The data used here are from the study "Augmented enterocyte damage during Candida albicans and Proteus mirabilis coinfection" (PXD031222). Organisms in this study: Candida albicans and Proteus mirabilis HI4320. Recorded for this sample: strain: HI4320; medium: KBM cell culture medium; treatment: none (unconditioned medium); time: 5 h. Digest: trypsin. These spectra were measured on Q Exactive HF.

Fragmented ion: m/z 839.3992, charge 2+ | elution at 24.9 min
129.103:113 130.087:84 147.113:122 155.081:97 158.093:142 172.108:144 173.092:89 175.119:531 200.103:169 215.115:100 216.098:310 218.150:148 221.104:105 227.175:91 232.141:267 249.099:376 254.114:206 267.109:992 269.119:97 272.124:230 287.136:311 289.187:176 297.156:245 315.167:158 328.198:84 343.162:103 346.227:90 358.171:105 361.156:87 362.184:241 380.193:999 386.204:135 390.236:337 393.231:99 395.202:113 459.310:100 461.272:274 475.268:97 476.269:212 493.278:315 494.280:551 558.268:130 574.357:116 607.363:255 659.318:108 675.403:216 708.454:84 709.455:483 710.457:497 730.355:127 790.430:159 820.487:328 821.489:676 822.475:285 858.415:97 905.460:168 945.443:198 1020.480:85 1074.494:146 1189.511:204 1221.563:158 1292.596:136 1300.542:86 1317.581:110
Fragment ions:
147.113: y1
218.150: y2
289.187: y3
390.236: y4
461.272: y5
574.357: y6
675.403: y7
790.430: y8
905.460: y9
1020.480: y10
1221.563: y12
1292.596: y13
315.167: b3
386.204: b4
129.103: y1-H2O
130.087: y1-NH3
297.156: b3-H2O
Ranking: {"VSQAASNDN(+0.98)DTLATAAK": 0.99}
Modified residues: deamidation on N9
Formula: C67H112N20O30
Monoisotopic mass: 1676.7853 Da
Mass error: -0.9 ppm
Share of listed intensity explained: 20%
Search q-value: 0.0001
Source protein: Periplasmic chaperone PpiD (ppiD, B4EU57)
Location: 393-409
Species: Proteus mirabilis